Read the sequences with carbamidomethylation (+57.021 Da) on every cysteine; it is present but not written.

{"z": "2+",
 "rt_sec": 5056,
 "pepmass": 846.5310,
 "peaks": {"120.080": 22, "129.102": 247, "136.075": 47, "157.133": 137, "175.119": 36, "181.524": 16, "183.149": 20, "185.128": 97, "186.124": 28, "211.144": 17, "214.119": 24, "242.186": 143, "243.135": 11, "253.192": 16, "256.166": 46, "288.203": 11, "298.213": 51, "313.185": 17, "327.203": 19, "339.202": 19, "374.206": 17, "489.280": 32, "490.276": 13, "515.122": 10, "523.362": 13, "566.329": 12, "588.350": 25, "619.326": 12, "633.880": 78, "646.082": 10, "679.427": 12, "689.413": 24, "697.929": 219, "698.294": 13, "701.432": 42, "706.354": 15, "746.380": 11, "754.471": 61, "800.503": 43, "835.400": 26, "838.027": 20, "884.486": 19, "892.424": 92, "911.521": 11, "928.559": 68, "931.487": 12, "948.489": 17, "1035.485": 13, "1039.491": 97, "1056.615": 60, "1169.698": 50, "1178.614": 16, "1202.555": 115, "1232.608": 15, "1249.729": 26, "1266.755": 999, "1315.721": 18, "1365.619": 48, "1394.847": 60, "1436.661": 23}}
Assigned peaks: 175.119: y1 +R, 288.203: y2 +L, 489.280: y4 +NS, 588.350: y5 +V, 701.432: y6 +L, 800.503: y7 +V, 928.559: y8 +Q, 1056.615: y9 +Q, 1169.698: y10 +L, 1266.755: y11 +P, 633.880: y11++, 1394.847: y12 +K, 697.929: y12++, 754.471: y13++ +I, 185.128: b2 +AI, 298.213: b3 +I, 523.362: b5 +KP, 1249.729: y11-NH3, 689.413: y12-NH3++, 157.133: a2, 183.149: int. PL-CO, 186.124: int. VN-CO, 211.144: int. PL, 214.119: int. VN, 242.186: int. IK, 327.203: int. LVN, 339.202: int. PLQ, 566.329: int. PLQQV
Plausible peptides:
1. AIIKPLQQVLVNSLR, probability 0.99
Explained intensity: 69%
Backbone bonds with an ion: 12 of 14
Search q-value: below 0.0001
Precursor neutral mass: 1691.047 Da
Residues whose order the peaks leave open: A1-I2, N12-S13

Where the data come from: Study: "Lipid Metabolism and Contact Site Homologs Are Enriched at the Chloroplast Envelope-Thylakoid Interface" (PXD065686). Source organism: Lathyrus oleraceus. The sample: material: chloroplast membrane fraction; extract: sucrose gradient membrane fraction, in-gel tryptic digest. Proteins were digested with trypsin. The measurements were made on Orbitrap Eclipse.